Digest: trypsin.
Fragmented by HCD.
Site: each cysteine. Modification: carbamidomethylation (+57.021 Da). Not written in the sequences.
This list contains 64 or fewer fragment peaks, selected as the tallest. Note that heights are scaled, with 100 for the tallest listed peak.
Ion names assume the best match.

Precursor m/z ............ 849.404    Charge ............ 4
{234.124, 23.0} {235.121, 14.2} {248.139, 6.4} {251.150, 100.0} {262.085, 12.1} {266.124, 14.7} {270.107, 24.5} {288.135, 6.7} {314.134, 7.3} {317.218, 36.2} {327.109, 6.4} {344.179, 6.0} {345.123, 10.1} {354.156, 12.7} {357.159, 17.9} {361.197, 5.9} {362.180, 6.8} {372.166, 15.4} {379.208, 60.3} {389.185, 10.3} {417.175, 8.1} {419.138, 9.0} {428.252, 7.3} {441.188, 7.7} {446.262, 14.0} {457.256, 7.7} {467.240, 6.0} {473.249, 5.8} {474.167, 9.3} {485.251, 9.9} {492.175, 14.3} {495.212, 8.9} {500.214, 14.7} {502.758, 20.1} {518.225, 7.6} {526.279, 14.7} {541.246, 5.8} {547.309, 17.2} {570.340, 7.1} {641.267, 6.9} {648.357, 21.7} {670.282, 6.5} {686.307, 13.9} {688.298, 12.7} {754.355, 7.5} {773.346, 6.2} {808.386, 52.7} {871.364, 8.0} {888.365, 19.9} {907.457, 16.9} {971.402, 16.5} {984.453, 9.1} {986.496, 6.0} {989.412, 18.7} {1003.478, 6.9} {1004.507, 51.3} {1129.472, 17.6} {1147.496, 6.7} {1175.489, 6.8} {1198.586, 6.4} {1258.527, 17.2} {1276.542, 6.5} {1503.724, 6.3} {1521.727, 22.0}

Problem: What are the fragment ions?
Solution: 235.121 [HP internal], 251.150 [b2], 262.085 [CT internal], 266.124 [HQ internal], 270.107 [PGD internal], 288.135 [TW internal], 317.218 [y3], 344.179 [TEL internal], 354.156 [FSH-H2O internal], 357.159 [PVC internal], 361.197 [b3-H2O], 362.180 [b3-NH3], 372.166 [FSH internal], 379.208 [b3], 389.185 [TWT internal], 417.175 [PGDF internal], 428.252 [y4-H2O], 446.262 [y4], 485.251 [LFSH internal], 492.175 [CTTE internal], 495.212 [b8^2], 502.758 [y9^2], 518.225 [PGDFT internal], 526.279 [b4], 547.309 [y5], 648.357 [y6], 686.307 [b5], 688.298 [PVCTTE internal], 773.346 [b6], 808.386 [y7], 888.365 [b7], 907.457 [y8], 971.402 [b8-H2O], 986.496 [y9-H2O], 989.412 [b8], 1003.478 [y18^2], 1004.507 [y9], 1147.496 [a9], 1175.489 [b9], 1258.527 [b10-H2O], 1276.542 [b10], 1503.724 [y14-H2O], 1521.727 [y14]

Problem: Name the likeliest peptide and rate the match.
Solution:
1. LHQFCSDTWTILFSHPGDFTPVCTTELGK	99%

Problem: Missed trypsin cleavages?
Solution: The peptide contains none.

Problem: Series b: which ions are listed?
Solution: b2, b3, b4, b5, b6, b7, b8, b9 and b10.

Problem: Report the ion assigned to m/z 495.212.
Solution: Ion: b8^2. m/z: 495.212. Corresponds to the first 8 residues (LHQFCSDT), charge 2+.

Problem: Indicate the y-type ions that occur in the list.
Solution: y3, y4, y5, y6, y7, y8, y9, y14 and y18.